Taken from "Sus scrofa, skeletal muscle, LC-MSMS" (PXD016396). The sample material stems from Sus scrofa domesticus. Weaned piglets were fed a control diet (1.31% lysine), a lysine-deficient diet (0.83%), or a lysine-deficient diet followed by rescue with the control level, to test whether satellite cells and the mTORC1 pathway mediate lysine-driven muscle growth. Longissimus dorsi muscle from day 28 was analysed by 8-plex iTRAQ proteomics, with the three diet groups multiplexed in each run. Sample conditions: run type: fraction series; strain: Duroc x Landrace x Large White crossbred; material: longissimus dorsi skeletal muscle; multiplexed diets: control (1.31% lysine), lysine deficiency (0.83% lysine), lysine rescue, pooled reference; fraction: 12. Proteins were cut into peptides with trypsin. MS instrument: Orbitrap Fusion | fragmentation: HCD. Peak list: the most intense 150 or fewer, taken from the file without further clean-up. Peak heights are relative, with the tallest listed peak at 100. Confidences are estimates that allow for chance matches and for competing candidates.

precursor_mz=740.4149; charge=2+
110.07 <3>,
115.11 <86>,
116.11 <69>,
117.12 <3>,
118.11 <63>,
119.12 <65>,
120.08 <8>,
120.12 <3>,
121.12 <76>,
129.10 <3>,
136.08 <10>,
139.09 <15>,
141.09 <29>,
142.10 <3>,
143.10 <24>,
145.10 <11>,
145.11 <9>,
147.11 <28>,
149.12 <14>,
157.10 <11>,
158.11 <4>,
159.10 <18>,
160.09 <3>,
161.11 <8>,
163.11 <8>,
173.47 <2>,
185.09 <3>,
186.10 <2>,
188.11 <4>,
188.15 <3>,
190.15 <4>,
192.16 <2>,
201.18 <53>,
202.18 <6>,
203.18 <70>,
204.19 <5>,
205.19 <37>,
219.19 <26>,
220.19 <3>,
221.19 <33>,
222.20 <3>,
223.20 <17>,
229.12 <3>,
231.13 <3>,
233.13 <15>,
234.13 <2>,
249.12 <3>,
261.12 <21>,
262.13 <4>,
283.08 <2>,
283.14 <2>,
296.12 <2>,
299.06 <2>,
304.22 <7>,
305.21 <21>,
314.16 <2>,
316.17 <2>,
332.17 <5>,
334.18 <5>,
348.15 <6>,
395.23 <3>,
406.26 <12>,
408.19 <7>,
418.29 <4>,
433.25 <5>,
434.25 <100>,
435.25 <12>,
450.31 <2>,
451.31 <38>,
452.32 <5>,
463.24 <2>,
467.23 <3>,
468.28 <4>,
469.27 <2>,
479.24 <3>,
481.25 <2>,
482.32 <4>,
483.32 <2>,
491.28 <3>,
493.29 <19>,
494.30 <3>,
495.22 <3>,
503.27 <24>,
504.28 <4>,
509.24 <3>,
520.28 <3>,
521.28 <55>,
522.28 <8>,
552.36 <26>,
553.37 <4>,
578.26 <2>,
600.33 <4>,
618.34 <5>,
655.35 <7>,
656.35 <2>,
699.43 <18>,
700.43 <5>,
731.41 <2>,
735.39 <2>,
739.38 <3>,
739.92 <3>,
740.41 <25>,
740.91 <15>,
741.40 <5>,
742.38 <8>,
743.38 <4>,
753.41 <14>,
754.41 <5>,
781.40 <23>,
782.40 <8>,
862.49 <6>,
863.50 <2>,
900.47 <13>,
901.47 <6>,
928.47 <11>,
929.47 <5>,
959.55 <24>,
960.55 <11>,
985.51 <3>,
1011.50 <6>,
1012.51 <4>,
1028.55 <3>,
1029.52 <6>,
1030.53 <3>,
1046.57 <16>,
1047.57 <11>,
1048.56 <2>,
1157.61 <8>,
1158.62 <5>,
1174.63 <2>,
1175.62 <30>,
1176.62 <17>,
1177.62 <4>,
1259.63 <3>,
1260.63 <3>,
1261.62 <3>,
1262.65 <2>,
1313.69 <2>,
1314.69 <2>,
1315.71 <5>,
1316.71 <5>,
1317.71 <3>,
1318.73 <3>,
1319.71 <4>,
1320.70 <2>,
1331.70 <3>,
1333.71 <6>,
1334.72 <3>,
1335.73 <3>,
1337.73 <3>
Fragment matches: [(115.11, "reporter"), (116.11, "reporter"), (117.12, "reporter"), (118.11, "reporter"), (119.12, "reporter"), (120.12, "reporter"), (121.12, "reporter"), (136.08, "imm(Y)"), (348.15, "int. SPY"), (406.26, "a1+"), (408.19, "int. PYF"), (434.25, "b1+"), (435.25, "b1+ isotope"), (451.31, "y1+"), (452.32, "y1+ isotope"), (493.29, "a2+"), (495.22, "int. SPYF"), (503.27, "b2-H2O+"), (504.28, "b2-H2O+ isotope"), (509.24, "int. PYFT"), (521.28, "b2+"), (522.28, "b2+ isotope"), (552.36, "y2+"), (553.37, "y2+ isotope"), (600.33, "b3-H2O+"), (618.34, "b3+"), (699.43, "y3+"), (700.43, "y3+ isotope"), (731.41, "precursor-H2O++"), (740.41, "precursor++"), (740.91, "precursor++ isotope"), (753.41, "a4+"), (754.41, "a4+ isotope"), (781.40, "b4+"), (782.40, "b4+ isotope"), (862.49, "y4+"), (863.50, "y4+ isotope"), (900.47, "a5+"), (901.47, "a5+ isotope"), (928.47, "b5+"), (929.47, "b5+ isotope"), (959.55, "y5+"), (960.55, "y5+ isotope"), (1011.50, "b6-H2O+"), (1012.51, "b6-H2O+ isotope"), (1029.52, "b6+"), (1030.53, "b6+ isotope"), (1046.57, "y6+")]
Best candidate: (+304.21)-ESPYFTK(+304.21)
Assignment confidence: high
Lower-ranked matches: none close
Precursor mass error: -5.3 ppm
Matched intensity: 54%
Bonds covered: 6 of 6
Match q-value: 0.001
Stretches of unproven order: none